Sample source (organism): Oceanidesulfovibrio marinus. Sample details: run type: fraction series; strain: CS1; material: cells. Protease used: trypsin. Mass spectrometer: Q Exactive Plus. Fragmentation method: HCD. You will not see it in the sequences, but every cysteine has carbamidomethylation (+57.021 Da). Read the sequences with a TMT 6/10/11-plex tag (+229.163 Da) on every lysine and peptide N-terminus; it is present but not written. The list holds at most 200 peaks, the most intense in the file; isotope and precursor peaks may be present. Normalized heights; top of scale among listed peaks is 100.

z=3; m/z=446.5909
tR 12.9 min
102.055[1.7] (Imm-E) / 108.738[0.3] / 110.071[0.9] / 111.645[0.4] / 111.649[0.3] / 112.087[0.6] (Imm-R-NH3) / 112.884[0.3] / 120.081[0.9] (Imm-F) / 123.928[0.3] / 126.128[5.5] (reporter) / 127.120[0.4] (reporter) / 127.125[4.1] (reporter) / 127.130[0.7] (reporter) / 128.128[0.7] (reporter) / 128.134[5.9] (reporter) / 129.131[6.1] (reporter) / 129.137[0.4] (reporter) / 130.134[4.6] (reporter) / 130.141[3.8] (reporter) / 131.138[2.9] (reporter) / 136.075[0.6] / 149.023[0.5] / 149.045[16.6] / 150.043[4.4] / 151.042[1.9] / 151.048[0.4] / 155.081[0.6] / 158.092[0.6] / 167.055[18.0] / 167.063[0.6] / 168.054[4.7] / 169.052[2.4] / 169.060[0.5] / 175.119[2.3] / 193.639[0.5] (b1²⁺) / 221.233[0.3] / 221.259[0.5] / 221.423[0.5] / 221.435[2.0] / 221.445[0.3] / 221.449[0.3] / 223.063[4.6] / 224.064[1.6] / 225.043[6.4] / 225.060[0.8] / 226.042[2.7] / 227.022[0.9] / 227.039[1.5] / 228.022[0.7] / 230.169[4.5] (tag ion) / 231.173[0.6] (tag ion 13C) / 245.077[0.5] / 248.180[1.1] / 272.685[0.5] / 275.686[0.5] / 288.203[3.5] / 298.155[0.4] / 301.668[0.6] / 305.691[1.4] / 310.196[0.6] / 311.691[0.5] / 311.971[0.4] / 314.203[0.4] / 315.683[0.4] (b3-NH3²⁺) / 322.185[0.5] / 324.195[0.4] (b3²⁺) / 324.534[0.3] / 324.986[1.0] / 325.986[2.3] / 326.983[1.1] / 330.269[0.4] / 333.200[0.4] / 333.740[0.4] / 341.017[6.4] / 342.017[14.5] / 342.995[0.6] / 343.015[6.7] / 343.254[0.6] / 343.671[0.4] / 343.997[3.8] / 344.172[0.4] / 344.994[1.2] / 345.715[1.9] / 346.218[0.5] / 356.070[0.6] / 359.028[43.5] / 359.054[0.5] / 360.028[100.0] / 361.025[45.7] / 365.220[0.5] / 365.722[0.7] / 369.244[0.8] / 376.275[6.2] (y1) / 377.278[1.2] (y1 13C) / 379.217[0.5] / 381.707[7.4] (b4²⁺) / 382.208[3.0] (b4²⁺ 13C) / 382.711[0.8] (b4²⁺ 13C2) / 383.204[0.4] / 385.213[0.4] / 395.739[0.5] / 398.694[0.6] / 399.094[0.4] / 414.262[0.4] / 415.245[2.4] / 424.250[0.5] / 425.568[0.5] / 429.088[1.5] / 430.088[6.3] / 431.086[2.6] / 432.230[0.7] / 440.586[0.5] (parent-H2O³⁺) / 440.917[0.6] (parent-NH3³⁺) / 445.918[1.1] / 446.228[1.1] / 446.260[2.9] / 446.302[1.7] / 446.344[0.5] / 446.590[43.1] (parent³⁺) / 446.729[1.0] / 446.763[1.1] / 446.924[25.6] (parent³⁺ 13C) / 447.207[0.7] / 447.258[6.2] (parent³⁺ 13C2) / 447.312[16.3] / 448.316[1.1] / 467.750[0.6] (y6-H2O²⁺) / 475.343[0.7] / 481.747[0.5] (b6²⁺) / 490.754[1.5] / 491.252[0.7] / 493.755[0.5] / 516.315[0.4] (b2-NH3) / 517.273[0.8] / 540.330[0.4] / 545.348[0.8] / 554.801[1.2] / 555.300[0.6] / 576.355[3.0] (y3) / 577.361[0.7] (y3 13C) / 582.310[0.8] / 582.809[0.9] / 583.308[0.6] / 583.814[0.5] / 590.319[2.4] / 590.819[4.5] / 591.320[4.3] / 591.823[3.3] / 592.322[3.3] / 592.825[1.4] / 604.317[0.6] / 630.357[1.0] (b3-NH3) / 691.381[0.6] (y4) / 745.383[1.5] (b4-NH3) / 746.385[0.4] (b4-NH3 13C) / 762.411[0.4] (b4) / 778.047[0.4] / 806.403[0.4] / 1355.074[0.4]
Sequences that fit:
1) RFNDEAK, probability 85%
Mass error: +0.3 ppm
Explained intensity: 27%
Backbone bonds with an ion: 4 of 6
Residues the ladder does not order: F2-N3, E5-A6